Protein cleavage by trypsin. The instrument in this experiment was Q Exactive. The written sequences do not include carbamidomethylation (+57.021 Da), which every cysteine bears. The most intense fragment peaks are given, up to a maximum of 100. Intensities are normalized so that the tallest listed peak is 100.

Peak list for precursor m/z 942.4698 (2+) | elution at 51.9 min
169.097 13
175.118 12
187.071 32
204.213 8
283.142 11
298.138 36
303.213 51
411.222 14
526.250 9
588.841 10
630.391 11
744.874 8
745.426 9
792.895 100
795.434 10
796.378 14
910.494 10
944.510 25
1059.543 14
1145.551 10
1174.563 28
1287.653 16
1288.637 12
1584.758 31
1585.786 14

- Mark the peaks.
  - 169.097: internal PA
- 175.118: y1
- 187.071: b2
- 298.138: internal PAE
- 303.213: y2
- 411.222: internal LPAE
- 526.250: internal PAEID
- 630.391: y5
- 745.426: y6
- 792.895: y14²⁺
- 944.510: y8
- 1059.543: y9
- 1174.563: y10
- 1287.653: y11

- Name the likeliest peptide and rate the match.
  DALPAEIDDAQDVLDKR [99%]

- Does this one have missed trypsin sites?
  1, located after K16.